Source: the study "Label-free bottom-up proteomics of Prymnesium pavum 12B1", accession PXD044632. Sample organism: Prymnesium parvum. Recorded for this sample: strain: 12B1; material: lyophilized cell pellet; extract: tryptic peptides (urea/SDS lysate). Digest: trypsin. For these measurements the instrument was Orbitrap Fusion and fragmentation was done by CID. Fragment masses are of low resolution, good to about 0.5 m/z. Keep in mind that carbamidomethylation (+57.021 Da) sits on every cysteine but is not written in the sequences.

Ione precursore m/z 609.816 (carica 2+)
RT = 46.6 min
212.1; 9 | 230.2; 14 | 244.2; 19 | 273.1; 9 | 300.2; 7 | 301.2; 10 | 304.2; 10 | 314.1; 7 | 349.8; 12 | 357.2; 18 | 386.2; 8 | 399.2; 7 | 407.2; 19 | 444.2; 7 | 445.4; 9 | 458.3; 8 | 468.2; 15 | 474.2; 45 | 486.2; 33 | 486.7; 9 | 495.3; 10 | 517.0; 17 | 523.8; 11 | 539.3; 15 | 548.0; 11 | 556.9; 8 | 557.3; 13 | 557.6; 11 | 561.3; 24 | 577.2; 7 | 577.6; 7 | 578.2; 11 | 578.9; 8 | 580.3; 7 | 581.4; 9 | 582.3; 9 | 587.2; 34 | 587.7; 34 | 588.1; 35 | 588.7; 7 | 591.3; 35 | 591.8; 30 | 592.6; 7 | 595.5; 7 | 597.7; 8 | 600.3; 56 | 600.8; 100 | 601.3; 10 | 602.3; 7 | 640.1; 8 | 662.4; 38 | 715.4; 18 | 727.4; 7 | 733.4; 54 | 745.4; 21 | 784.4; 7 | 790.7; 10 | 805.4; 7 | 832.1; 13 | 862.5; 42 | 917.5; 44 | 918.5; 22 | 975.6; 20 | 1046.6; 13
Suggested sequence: TAALEATSGIER
Match confidence: 0.99
PTMs: none
Calculated mass: 1217.6252 Da
From protein: PKZILLA-1 giant polyketide synthase (PKZILLA-1, A0AB34IYJ6)
Ions assigned:
212.1; 9 (n/a) | 230.2; 14 (n/a) | 244.2; 19 (b3) | 273.1; 9 (n/a) | 300.2; 7 (n/a) | 301.2; 10 (n/a) | 304.2; 10 (y2) | 314.1; 7 (n/a) | 349.8; 12 (n/a) | 357.2; 18 (b4) | 386.2; 8 (n/a) | 399.2; 7 (y3-H2O) | 407.2; 19 (n/a) | 444.2; 7 (n/a) | 445.4; 9 (n/a) | 458.3; 8 (a5) | 468.2; 15 (b5-H2O) | 474.2; 45 (y4) | 486.2; 33 (b5) | 486.7; 9 (n/a) | 495.3; 10 (n/a) | 517.0; 17 (n/a) | 523.8; 11 (y10++) | 539.3; 15 (b6-H2O) | 548.0; 11 (n/a) | 556.9; 8 (n/a) | 557.3; 13 (b6) | 557.6; 11 (n/a) | 561.3; 24 (y5) | 577.2; 7 (n/a) | 577.6; 7 (n/a) | 578.2; 11 (n/a) | 578.9; 8 (n/a) | 580.3; 7 (n/a) | 581.4; 9 (n/a) | 582.3; 9 (n/a) | 587.2; 34 (n/a) | 587.7; 34 (n/a) | 588.1; 35 (n/a) | 588.7; 7 (n/a) | 591.3; 35 (n/a) | 591.8; 30 (n/a) | 592.6; 7 (n/a) | 595.5; 7 (n/a) | 597.7; 8 (n/a) | 600.3; 56 (n/a) | 600.8; 100 (precursor-H2O++) | 601.3; 10 (n/a) | 602.3; 7 (n/a) | 640.1; 8 (n/a) | 662.4; 38 (y6) | 715.4; 18 (y7-H2O) | 727.4; 7 (b8-H2O) | 733.4; 54 (y7) | 745.4; 21 (b8) | 784.4; 7 (b9-H2O) | 790.7; 10 (n/a) | 805.4; 7 (n/a) | 832.1; 13 (n/a) | 862.5; 42 (y8) | 917.5; 44 (n/a) | 918.5; 22 (n/a) | 975.6; 20 (y9) | 1046.6; 13 (y10)